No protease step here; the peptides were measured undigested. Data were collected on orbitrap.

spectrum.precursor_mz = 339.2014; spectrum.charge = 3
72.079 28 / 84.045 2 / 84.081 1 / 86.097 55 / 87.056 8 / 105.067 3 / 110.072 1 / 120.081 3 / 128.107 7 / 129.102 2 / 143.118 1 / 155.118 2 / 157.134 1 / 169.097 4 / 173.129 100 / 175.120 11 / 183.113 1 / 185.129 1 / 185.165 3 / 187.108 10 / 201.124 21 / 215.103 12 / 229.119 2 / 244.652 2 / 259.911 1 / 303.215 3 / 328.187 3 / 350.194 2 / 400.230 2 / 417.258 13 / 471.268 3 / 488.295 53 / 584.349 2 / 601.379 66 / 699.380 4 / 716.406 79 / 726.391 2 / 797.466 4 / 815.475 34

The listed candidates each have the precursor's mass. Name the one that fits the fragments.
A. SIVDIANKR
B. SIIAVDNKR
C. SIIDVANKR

Final answer: A, SIVDIANKR.

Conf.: 0.99
Identified fragments: {"imm. K-17": 84.081, "imm. L/I": 86.097, "imm. N": 87.056, "IA-28 internal": 157.134, "a2": 173.129, "y1": 175.120, "b2-18": 183.113, "IA internal": 185.129, "VD-28 internal": 187.108, "b2": 201.124, "VD internal": 215.103, "DI internal": 229.119, "y4^2+": 244.652, "y2": 303.215, "IVD internal": 328.187, "y6-17^2+": 350.194, "y3-17": 400.230, "y3": 417.258, "y4-17": 471.268, "y4": 488.295, "y5-17": 584.349, "y5": 601.379, "y6-17": 699.380, "y6": 716.406, "y7-18": 797.466, "y7": 815.475}